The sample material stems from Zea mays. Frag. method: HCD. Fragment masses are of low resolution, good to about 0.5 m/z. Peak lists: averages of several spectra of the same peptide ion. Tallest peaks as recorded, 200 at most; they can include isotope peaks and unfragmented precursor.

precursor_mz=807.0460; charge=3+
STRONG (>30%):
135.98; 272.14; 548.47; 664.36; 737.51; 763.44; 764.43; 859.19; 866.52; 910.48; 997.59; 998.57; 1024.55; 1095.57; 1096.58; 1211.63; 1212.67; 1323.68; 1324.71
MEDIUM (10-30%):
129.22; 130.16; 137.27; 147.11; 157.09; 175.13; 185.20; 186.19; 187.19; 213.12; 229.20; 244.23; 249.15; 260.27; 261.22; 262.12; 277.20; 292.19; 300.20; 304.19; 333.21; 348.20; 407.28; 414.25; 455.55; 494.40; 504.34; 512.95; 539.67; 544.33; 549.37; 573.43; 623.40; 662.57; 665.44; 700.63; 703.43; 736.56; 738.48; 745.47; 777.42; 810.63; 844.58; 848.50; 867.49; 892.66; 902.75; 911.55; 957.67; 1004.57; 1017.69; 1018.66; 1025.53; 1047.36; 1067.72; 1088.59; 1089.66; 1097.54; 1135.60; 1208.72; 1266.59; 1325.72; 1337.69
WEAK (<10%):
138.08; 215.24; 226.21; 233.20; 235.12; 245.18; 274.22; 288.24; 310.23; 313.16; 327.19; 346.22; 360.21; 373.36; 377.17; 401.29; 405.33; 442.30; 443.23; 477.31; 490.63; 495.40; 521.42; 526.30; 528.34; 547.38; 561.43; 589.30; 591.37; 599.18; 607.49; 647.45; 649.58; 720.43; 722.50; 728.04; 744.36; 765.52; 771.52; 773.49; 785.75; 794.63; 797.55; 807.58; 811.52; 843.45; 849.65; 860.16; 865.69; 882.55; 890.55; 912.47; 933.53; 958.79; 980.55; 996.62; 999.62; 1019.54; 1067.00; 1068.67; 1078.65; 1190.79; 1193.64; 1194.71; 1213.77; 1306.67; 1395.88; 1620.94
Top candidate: RN[+0.9840]NYDVFNALDVMENESFLK, moderate; RNN[+0.9840]YDVFNALDVMENESFLK, very low
The doubt is over which residue is modified.
Peaks accounted for for the leading candidate: 129.22 a1 or y1-H2O | 135.98 Y immonium | 147.11 y1 | 244.23 a2 | 260.27 y2 | 272.14 b2 | 407.28 y3 | 477.31 y4-NH3 | 494.40 y4 | 495.40 y4 13C | 512.95 b8++ | 521.42 a4 | 548.47 b9++ | 623.40 y5 | 662.57 b11++ | 664.36 b5 | 665.44 b5 13C | 720.43 y6-NH3 | 737.51 y6 | 738.48 y6 13C | 763.44 b6 | 764.43 b6 13C | 777.42 b13++ | 848.50 y7-H2O | 849.65 y7-H2O 13C | 866.52 y7 | 867.49 y7 13C | 910.48 b7 | 911.55 b7 13C | 980.55 y8-NH3 | 997.59 y8 | 998.57 y8 13C | 1017.69 y17++ | 1024.55 b8 | 1025.53 b8 13C | 1078.65 y9-H2O | 1095.57 b9 | 1096.58 y9 | 1097.54 y9 13C | 1193.64 y10-H2O | 1194.71 y10-NH3 | 1208.72 b10 | 1211.63 y10 | 1212.67 y10 13C | 1306.67 y11-H2O or b11-NH3 | 1323.68 b11 | 1324.71 y11 | 1325.72 y11 13C | 1395.88 y12